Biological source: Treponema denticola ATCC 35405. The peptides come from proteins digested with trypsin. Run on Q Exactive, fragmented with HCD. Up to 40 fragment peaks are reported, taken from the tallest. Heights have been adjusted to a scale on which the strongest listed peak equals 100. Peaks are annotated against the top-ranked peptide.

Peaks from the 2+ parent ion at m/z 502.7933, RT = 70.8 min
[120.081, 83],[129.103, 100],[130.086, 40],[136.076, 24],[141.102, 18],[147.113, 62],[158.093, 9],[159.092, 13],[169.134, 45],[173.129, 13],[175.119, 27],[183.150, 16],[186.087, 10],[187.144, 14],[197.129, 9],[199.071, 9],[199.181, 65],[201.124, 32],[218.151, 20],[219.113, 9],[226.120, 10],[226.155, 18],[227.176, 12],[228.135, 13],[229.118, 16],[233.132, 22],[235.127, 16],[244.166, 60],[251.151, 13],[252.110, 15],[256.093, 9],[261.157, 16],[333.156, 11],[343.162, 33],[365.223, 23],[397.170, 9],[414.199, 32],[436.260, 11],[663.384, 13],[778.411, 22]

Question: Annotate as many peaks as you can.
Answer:
m/z 147.113: y1
m/z 218.151: y2
m/z 365.223: y3
m/z 436.260: y4
m/z 663.384: y6
m/z 778.411: y7
m/z 227.176: b2
m/z 129.103: y1-H2O
m/z 130.086: y1-NH3
m/z 201.124: y2-NH3
m/z 199.181: a2
m/z 333.156: internal-NAF
m/z 343.162: internal-DLN
m/z 414.199: internal-DLNA
m/z 120.081: imm(F)

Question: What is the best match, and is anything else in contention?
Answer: ILDLNAFAK
Confidence: 0.99